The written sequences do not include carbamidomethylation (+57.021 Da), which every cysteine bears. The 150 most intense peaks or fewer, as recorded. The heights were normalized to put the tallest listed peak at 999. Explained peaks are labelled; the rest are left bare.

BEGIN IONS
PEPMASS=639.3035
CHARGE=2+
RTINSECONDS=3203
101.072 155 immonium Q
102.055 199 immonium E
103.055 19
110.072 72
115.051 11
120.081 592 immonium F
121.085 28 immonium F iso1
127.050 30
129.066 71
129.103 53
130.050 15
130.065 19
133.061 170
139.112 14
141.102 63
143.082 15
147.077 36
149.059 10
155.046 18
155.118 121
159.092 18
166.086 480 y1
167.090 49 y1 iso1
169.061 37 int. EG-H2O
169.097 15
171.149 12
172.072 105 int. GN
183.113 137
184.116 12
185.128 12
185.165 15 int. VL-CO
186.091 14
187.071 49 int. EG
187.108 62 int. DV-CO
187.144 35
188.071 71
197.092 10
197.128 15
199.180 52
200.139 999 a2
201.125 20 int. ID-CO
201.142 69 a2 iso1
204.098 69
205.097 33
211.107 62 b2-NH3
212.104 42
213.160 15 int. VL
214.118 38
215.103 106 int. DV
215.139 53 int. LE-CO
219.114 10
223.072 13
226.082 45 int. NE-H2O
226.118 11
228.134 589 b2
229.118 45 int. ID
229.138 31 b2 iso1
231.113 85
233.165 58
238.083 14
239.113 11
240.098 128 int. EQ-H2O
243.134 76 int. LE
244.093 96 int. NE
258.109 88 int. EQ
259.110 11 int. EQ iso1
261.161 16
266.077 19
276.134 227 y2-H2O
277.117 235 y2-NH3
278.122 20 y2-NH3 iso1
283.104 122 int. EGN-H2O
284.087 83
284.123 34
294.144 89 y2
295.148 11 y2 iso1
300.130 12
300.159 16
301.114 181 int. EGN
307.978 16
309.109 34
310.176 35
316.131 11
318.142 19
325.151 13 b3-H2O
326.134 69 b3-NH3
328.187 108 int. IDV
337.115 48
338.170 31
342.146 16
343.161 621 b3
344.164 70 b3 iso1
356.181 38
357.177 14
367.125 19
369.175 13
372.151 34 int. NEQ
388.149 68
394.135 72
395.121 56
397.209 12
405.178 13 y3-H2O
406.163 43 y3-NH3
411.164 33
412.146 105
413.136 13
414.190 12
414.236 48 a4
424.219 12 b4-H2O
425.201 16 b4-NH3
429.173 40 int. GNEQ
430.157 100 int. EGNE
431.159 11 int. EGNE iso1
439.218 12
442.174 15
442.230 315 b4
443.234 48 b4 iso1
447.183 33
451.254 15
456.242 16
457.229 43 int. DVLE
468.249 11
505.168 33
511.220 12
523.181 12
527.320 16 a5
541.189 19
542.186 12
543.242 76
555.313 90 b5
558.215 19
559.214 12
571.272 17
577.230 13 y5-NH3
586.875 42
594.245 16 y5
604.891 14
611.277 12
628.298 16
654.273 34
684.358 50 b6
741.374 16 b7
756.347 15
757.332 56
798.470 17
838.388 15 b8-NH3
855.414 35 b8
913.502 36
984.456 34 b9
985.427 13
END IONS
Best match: NIDVLEGNEQF
Match confidence: very high, 99%
Other contenders: none
Calculated mass: 1276.5935 Da | Backbone bonds with an ion: 9 of 10 | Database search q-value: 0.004 | Precursor neutral mass: 1276.592 Da | Peptide ends: one end was not made by the enzyme

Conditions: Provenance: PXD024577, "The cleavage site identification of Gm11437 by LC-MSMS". Organism of origin: Mus musculus. Sample details: strain: Sf9 cells; material: purified protein from culture medium (gel band); genotype: expression of mouse Gm11437-FLAG-His; extract: in-gel digestion. Proteins were subjected to digestion with chymotrypsin. The spectra were recorded on Q Exactive.